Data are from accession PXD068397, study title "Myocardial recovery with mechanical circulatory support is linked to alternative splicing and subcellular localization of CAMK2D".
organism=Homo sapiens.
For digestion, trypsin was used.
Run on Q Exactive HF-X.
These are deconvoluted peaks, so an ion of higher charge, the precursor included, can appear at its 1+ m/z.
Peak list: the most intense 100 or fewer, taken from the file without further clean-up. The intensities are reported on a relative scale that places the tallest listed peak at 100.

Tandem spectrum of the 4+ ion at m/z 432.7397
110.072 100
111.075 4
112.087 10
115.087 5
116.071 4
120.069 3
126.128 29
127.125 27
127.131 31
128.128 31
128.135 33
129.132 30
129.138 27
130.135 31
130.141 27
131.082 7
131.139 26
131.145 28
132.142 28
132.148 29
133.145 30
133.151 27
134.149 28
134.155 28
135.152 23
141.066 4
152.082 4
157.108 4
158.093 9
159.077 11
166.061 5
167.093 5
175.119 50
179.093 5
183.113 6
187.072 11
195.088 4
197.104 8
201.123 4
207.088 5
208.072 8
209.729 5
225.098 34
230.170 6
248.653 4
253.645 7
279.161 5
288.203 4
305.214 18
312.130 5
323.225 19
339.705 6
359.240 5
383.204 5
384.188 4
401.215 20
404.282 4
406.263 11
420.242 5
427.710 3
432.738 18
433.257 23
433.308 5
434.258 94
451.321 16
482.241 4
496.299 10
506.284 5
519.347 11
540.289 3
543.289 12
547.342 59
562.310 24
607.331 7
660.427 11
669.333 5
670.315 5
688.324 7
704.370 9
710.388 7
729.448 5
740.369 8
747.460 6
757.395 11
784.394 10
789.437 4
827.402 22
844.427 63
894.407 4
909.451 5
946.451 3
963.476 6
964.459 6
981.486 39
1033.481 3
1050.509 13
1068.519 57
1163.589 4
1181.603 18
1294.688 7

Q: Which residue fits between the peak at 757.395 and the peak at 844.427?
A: The difference is 87.032, which corresponds to serine (S), residue mass 87.032.

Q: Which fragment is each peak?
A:
175.119 → y_1
401.215 → y_3
279.161 → y_4++
757.395 → y_6
844.427 → y_7
981.486 → y_8
1068.519 → y_9
1181.603 → y_10
1294.688 → y_11
547.342 → b_2
660.427 → b_3
747.460 → b_4
157.108 → y_1-H2O
158.093 → y_1-NH3
383.204 → y_3-H2O
384.188 → y_3-NH3
540.289 → y_4-NH3
669.333 → y_5-NH3
740.369 → y_6-NH3
827.402 → y_7-NH3
963.476 → y_8-H2O
964.459 → y_8-NH3
482.241 → y_8-H2O++
1050.509 → y_9-H2O
1163.589 → y_10-H2O
729.448 → b_4-H2O
406.263 → a_1
519.347 → a_2
432.738 → precursor++++
131.082 → internal SA-CO
141.066 → internal SA-H2O
159.077 → internal SA
183.113 → internal LS-H2O
197.104 → internal SH-CO
201.123 → internal LS
207.088 → internal SH-H2O
225.098 → internal SH
312.130 → internal SHS
110.072 → H immonium
112.087 → R-NH3 immonium
305.214 → whole tag
126.128 → tag reporter
127.125 → tag reporter
127.131 → tag reporter
128.128 → tag reporter
128.135 → tag reporter
129.132 → tag reporter
129.138 → tag reporter
130.135 → tag reporter
130.141 → tag reporter
131.139 → tag reporter
131.145 → tag reporter
132.142 → tag reporter
132.148 → tag reporter
133.145 → tag reporter
133.151 → tag reporter
134.149 → tag reporter
134.155 → tag reporter
135.152 → tag reporter
111.075 → H immonium 13C

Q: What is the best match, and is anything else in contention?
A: (tmtpro)-ELLSHSAERPER
Assignment confidence: confident

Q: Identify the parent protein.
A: Guanine nucleotide exchange factor VAV2 (VAV2, P52735), residues 345 to 356.